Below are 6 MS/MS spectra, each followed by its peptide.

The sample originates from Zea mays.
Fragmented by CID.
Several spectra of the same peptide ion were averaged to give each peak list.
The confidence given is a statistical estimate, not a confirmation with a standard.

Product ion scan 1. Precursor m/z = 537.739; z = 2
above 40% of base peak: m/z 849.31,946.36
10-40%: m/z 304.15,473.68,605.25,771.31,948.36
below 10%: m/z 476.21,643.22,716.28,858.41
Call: KPDEEGDER
Confidence: high
Calculated monoisotopic mass: 1073.4625 Da
Cleavages seen: 5 of 8
Stretches of unproven order: D3-E4, G6-D7, E8-R9
Peaks accounted for:
ion	m/z
y2	304.15
y4	476.21
y5	605.25
y7	849.31
y8	946.36
y8^2	473.68
b7	771.31
y6-18	716.28
int PDEEGD	643.22

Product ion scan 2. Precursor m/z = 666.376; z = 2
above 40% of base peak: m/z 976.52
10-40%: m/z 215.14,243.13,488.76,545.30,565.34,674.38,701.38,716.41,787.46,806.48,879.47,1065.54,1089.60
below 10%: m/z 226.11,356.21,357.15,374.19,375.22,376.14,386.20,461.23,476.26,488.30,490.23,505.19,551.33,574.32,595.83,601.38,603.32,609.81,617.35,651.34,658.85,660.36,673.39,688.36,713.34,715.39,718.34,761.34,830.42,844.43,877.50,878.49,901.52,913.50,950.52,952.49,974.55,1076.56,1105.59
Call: LEIPYDILVEK
Confidence: high
Calculated monoisotopic mass: 1330.7384 Da
Cleavages seen: 8 of 10
Stretches of unproven order: V9-K11
Peaks accounted for:
ion	m/z
y3	375.22
y4	488.30
y5	601.38
y6	716.41
y7	879.47
y8	976.52
y8^2	488.76
y9	1089.60
y9^2	545.30
y10^2	609.81
b2	243.13
b3	356.21
b7	844.43
b6-18	713.34
a2	215.14
int PYD	376.14
int PYDILV	701.38

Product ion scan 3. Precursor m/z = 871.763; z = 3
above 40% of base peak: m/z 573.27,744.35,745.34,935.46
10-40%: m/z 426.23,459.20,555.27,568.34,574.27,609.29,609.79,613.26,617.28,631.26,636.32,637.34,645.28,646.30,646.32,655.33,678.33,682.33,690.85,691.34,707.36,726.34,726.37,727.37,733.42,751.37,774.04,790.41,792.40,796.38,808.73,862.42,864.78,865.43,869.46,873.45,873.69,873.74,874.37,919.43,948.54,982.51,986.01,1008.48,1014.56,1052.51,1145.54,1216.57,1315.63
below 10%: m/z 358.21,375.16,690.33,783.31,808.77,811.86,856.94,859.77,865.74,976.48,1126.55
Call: LEDTWVPLDQTVAPEELEEMIR
Confidence: fairly high
Calculated monoisotopic mass: 2612.2680 Da
Cleavages seen: 8 of 21
Stretches of unproven order: L1-T4, P7-T11, P14-E15, L17-R22
Peaks accounted for:
ion	m/z
y6	790.41
y7	919.43
y9	1145.54
y9^2	573.27
y10	1216.57
y11	1315.63
y16^2	935.46
b4	459.20
b5	645.28
b6	744.35
y17-17^2	976.48
b6-18	726.34
a5	617.28
p-18^3	865.74
int PLDQT	555.27
b6 M+1	745.34

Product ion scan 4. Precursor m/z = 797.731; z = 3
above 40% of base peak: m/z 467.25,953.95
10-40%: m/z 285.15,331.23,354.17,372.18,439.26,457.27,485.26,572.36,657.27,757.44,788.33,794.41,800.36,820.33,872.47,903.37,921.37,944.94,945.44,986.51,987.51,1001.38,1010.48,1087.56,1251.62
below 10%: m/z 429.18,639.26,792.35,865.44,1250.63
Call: GVQSIPDNTTQYTNDNALQLAK
Confidence: fairly high
Calculated monoisotopic mass: 2390.1714 Da
Cleavages seen: 10 of 21
Stretches of unproven order: G1-Q3, P6-Q11, N16-A17, L18-Q19, L20-K22
Peaks accounted for:
ion	m/z
y3	331.23
y5	572.36
y7	757.44
y8	872.47
y9	986.51
y10	1087.56
y11	1250.63
y17^2	953.95
y18^2	1010.48
b3	285.15
b4	372.18
b5	485.26
y17-18^2	944.94
y17-17^2	945.44
b4-18	354.17
b5-18	467.25
a5	457.27
int PDNTTQ	657.27
y9 M+1	987.51
y11 M+1	1251.62

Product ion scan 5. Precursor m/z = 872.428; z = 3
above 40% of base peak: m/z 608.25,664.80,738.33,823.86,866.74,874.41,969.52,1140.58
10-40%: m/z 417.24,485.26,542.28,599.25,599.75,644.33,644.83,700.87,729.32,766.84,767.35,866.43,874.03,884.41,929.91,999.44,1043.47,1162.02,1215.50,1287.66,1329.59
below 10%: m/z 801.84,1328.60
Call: INRDENAADSELFGNPNDILELR
Confidence: fairly high
Calculated monoisotopic mass: 2614.2623 Da
Cleavages seen: 9 of 22
Stretches of unproven order: I1-A8, S10-E11, P16-I19, E21-R23
Peaks accounted for:
ion	m/z
y3	417.24
y8	969.52
y8^2	485.26
y9^2	542.28
y10	1140.58
y11	1287.66
y11^2	644.33
y12^2	700.87
y15^2	866.43
b8	884.41
b9	999.44
b11	1215.50
b11^2	608.25
b12	1328.60
b12^2	664.80
b13^2	738.33
b14^2	766.84
b15^2	823.86
b19^2	1043.47
b11-18^2	599.25
b11-17^2	599.75
b13-18^2	729.32
p-17^3	866.74
y11^2 M+1	644.83
b14^2 M+1	767.35

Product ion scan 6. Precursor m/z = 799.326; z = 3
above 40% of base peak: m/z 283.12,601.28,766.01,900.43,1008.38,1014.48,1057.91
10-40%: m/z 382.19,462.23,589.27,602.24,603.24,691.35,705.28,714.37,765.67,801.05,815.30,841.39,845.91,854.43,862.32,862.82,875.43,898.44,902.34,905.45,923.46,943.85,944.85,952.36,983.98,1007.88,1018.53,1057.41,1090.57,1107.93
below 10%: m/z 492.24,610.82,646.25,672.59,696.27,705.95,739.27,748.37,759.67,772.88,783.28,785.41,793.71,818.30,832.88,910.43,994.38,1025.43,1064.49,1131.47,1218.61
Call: IDAHSMC[+57.0215]SPGFSC[+57.0215]DSAYQVTY
Confidence: fairly high
Calculated monoisotopic mass: 2394.9555 Da
Cleavages seen: 9 of 20
Stretches of unproven order: I1-C7, P9-F11, S12-D14, S15-A16
Peaks accounted for:
ion	m/z
y2	283.12
y3	382.19
b7	815.30
b8	902.34
b11^2	602.24
b14^2	783.28
b16^2	862.32
b17^2	943.85
b18^2	1007.88
b19^2	1057.41
b20^2	1107.93
y4-18	492.24
int AYQV	462.23
b16^2 M+1	862.82
b18^2 M+1	1008.38
b19^2 M+1	1057.91